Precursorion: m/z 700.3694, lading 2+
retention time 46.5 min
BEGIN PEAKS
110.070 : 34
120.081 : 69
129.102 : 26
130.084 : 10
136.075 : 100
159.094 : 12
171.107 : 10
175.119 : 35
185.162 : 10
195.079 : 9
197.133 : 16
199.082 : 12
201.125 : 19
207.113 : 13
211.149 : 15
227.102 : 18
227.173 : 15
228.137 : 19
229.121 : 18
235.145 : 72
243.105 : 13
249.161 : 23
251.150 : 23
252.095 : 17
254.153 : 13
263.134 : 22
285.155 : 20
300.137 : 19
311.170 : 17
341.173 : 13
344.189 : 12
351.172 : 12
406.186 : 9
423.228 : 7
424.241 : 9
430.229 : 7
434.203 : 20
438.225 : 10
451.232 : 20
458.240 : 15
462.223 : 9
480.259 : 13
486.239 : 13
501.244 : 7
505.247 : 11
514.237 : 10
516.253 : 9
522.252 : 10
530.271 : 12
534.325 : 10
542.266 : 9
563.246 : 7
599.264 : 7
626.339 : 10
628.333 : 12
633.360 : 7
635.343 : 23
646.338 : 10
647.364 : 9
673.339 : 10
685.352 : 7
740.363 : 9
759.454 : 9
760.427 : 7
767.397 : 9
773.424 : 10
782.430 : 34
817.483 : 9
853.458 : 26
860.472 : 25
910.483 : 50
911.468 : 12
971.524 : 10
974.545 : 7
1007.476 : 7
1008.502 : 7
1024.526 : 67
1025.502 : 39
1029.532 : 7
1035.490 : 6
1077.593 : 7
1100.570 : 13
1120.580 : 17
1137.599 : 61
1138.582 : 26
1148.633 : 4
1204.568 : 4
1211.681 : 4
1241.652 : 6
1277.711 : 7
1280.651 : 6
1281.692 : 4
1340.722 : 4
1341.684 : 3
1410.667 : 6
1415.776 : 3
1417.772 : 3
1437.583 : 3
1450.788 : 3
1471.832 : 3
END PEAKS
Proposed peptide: YVLNGAFLAFER, probability 99%
Modifications: none | Theoretical neutral mass: 1398.7296 Da | Precursor mass error: -3.8 ppm | Share of listed intensity explained: 43% | Cleavages seen: 8 of 11 | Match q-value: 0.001 | Neutral mass: 1398.724 Da
Peak labels: Imm-F (120.08), Imm-Y (136.08), y1 (175.12), internal LN (228.14), a2 (235.15), internal LNG (285.16), y3-NH3 (434.20), y3 (451.23), y4-NH3 (505.25), b5-NH3 (530.27), y5 (635.34), y6 (782.43), y7 (853.46), b8-H2O (860.47), y8 (910.48), y9 (1024.53), y10-NH3 (1120.58), y10 (1137.60)

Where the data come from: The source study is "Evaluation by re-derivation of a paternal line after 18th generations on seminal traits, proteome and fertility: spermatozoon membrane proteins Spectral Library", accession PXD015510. Sampled organism(s): Oryctolagus cuniculus cuniculus. The proteins underwent trypsin digestion. MS used: TripleTOF 5600.